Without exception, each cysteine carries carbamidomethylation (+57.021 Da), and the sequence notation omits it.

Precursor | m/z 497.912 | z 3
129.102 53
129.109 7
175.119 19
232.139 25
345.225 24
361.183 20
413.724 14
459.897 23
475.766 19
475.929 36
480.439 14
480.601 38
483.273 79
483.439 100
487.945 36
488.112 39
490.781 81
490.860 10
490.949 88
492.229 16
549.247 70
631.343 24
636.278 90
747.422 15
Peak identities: y1 175.119; y2 232.139; y3 361.183; y4 492.229; y5 549.247; y6 636.278
Top hit: KNIEEK(+114.04)SGMEGR, 0.98
Chemical formula: C59H102N20O23S; Calculated mass: 1490.7147 Da; Share of listed intensity explained: 26%; Bond coverage: 6 of 11; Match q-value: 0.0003; From protein: Troponin I, fast skeletal muscle (Tnni2, P13412); Residues: 163-174; Protein's organism: Mus musculus; Measured neutral mass: 1490.714 Da

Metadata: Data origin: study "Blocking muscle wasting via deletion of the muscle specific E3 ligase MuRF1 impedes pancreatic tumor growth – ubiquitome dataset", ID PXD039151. organism=Mus musculus. Conditions of this sample: material: tibialis anterior muscle (pooled); extract: diGly (K-ε-GG) ubiquitin remnant peptide enrichment. Protein digestion was performed with trypsin. The instrument in this experiment was Orbitrap Fusion Lumos; ions were fragmented by HCD.